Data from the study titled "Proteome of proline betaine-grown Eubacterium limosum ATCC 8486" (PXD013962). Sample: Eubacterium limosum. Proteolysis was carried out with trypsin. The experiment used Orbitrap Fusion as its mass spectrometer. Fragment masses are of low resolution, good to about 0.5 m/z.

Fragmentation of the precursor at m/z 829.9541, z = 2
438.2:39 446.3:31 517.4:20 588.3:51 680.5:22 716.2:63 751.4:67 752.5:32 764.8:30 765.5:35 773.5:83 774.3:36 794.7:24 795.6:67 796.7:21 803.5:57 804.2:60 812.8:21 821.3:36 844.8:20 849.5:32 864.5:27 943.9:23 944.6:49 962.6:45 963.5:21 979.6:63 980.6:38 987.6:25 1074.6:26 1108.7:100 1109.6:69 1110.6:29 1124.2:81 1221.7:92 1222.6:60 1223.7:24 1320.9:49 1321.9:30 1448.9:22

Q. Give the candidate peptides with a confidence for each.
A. LPQVLEDLYAADLAK
Estimated confidence: confident, 99%

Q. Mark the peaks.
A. b4 438.2, y4 446.3, y5 517.4, y6 588.3, b6 680.5, y7 751.4, y7 M+1 752.5, y14++ 773.5, b7 795.6, b7 M+1 796.7, precursor-H2O++ 821.3, y8 864.5, y9 979.6, y9 M+1 980.6, y10 1108.7, y10 M+1 1109.6, y11 1221.7, y11 M+1 1222.6, y12 1320.9, y12 M+1 1321.9, y13 1448.9